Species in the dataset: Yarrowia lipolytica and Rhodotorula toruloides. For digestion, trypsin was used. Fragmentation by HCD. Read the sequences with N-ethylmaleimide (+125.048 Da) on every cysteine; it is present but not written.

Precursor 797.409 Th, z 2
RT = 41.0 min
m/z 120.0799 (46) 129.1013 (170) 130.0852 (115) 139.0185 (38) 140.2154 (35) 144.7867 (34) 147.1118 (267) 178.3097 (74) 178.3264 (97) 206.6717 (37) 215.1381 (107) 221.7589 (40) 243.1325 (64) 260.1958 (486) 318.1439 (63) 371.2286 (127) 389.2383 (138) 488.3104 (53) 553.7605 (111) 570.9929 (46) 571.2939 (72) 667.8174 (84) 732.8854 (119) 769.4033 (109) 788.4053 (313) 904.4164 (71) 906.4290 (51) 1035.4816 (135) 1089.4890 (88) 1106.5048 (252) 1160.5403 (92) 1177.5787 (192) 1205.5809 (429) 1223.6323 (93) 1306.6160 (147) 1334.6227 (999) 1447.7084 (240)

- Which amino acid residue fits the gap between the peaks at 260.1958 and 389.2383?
  The spacing comes out at 129.0425. That corresponds to glutamate (E), residue mass 129.0426.

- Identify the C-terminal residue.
  Lysine [K].

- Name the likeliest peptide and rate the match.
  1. ELQSYREEAVELK (secure, 99%)

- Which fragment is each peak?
  y1-H2O 129.1013; y1-NH3 130.0852; y1 147.1118; a2 215.1381; b2 243.1325; y2 260.1958; y3-H2O 371.2286; y3 389.2383; y4 488.3104; b9(2+) 553.7605; b11(2+) 667.8174; y12(2+) 732.8854; precursor-H2O(2+) 788.4053; b7 906.4290; b8 1035.4816; b9-NH3 1089.4890; b9 1106.5048; a10 1177.5787; b10 1205.5809; y10 1223.6323; b11 1334.6227; b12 1447.7084

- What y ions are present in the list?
  y1, y2, y3, y4, y10 and y12.

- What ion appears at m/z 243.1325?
  The signal at m/z 243.1325 corresponds to b2, namely the first 2 residues (EL), charge 1+.

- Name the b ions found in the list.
  b2, b7, b8, b9, b10, b11 and b12.

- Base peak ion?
  Peak m/z 1334.6227 -> b11: the first 11 residues (ELQSYREEAVE), charge 1+.